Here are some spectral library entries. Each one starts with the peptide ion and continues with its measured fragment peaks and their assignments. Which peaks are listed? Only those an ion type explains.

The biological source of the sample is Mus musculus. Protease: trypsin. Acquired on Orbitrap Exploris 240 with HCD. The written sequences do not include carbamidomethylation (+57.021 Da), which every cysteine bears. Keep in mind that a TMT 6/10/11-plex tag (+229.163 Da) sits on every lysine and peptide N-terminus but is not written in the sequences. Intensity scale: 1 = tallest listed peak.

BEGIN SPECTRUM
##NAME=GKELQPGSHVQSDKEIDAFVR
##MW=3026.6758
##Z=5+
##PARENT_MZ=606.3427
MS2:
mass=110.0712, h=1.00, id=immonium H
mass=120.0808, h=0.11, id=immonium F
mass=175.1188, h=0.21, id=y1
mass=230.1701, h=0.12, id=tag ion
mass=387.2495, h=0.14, id=b3(2+)
mass=443.7914, h=0.19, id=b4(2+)
mass=464.9379, h=0.20, id=b9(3+)
mass=492.2928, h=0.36, id=y4
mass=507.8208, h=0.69, id=b5(2+)
mass=540.6464, h=0.05, id=b11(3+)
mass=584.8582, h=0.39, id=b7(2+)
mass=602.7403, h=0.04, id=precursor-18(5+)
mass=602.9408, h=0.10, id=precursor-17(5+)
mass=603.1395, h=0.12, id=precursor-17(5+)+i
mass=603.3395, h=0.08, id=precursor-17(5+)+2i
mass=603.8557, h=0.18, id=y8(2+)
mass=619.3689, h=0.29, id=b8-18(2+)
mass=628.3740, h=0.76, id=b8(2+)
mass=661.3693, h=0.09, id=y9(2+)
mass=672.0217, h=0.06, id=y16(3+)
mass=687.9000, h=0.05, id=b9-18(2+)
mass=696.9033, h=0.14, id=b9(2+)
mass=704.8850, h=0.30, id=y10(2+)
mass=759.9095, h=0.09, id=y11-18(2+)
mass=760.4033, h=0.23, id=y11-17(2+)
mass=768.9142, h=0.57, id=y11(2+)
mass=818.4487, h=0.40, id=y12(2+)
mass=849.4450, h=0.04, id=y7
mass=886.9760, h=0.04, id=y13(2+)
mass=1007.5308, h=0.09, id=y16(2+)
mass=1014.6381, h=0.07, id=b5
END SPECTRUM
Probability correct: 99%

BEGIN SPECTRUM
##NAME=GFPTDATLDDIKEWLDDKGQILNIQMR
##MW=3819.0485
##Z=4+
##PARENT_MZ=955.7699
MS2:
mass=120.0807, h=0.28, id=immonium F
mass=159.0913, h=0.09, id=immonium W
mass=175.1185, h=0.34, id=y1
mass=230.1696, h=0.71, id=tag ion
mass=287.1914, h=0.17, id=b1
mass=406.2649, h=0.32, id=a2
mass=434.2173, h=0.11, id=y3
mass=434.2590, h=0.46, id=b2
mass=547.2998, h=0.08, id=y4
mass=661.3443, h=0.10, id=y5
mass=715.4283, h=1.00, id=y10(2+)
mass=747.3866, h=0.57, id=b5
mass=772.9410, h=0.50, id=y11(2+)
mass=774.4270, h=0.17, id=y6
mass=818.4232, h=0.14, id=b6
mass=830.4534, h=0.10, id=y12(2+)
mass=853.4884, h=0.48, id=y17(3+)
mass=866.9785, h=0.14, id=b12(2+)
mass=886.9974, h=0.09, id=y13(2+)
mass=887.5060, h=0.12, id=y7
mass=891.8306, h=0.28, id=y18(3+)
mass=916.8251, h=0.11, id=b18(3+)
mass=919.4668, h=0.12, id=b7
mass=930.1746, h=0.08, id=y19(3+)
mass=931.5004, h=0.12, id=b13(2+)
mass=951.5182, h=0.27, id=precursor-17(4+)
mass=951.7684, h=0.23, id=precursor-17(4+)+i
mass=980.0369, h=0.23, id=y14(2+)
mass=1025.2234, h=0.17, id=y22(3+)
mass=1044.5566, h=0.12, id=y15(2+)
mass=1072.5912, h=0.14, id=y9
mass=1081.0824, h=0.08, id=b15(2+)
mass=1091.9187, h=0.13, id=b23(3+)
mass=1129.6079, h=0.39, id=b24(3+)
mass=1138.5967, h=0.28, id=b16(2+)
mass=1147.5740, h=0.25, id=b9
mass=1196.1111, h=0.22, id=b17(2+)
mass=1223.1864, h=0.09, id=y16(2+)
mass=1262.6078, h=0.32, id=b10
mass=1458.7755, h=0.09, id=b20-17(2+)
END SPECTRUM
Probability correct: 99%

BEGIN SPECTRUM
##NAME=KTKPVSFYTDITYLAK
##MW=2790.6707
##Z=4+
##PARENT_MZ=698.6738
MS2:
mass=120.0805, h=0.10, id=immonium F
mass=136.0754, h=0.71, id=immonium Y
mass=230.1695, h=0.25, id=tag ion
mass=237.1228, h=0.12, id=int YT-28
mass=265.1178, h=0.05, id=int YT
mass=376.2748, h=0.39, id=y1
mass=443.6327, h=0.06, id=b6(3+)
mass=447.3118, h=0.93, id=y2
mass=492.6556, h=0.12, id=b7(3+)
mass=523.3691, h=0.10, id=b3(2+)
mass=547.0095, h=0.11, id=b8(3+)
mass=560.3956, h=0.55, id=y3
mass=580.6924, h=0.08, id=b9(3+)
mass=619.0343, h=0.97, id=b10(3+)
mass=621.4293, h=0.09, id=b5(2+)
mass=656.7280, h=0.04, id=b11(3+)
mass=657.0637, h=0.07, id=b11(3+)+i
mass=664.9457, h=0.09, id=b6(2+)
mass=690.4103, h=0.04, id=b12(3+)
mass=723.4587, h=0.32, id=y4
mass=738.4801, h=0.14, id=b7(2+)
mass=820.0109, h=0.15, id=b8(2+)
mass=824.5059, h=0.24, id=y5
mass=870.5373, h=0.06, id=b9(2+)
mass=928.0483, h=1.00, id=b10(2+)
mass=984.5895, h=0.10, id=b11(2+)
mass=1026.1091, h=0.23, id=b12-18(2+)
mass=1035.1140, h=0.09, id=b12(2+)
END SPECTRUM
Probability correct: 99%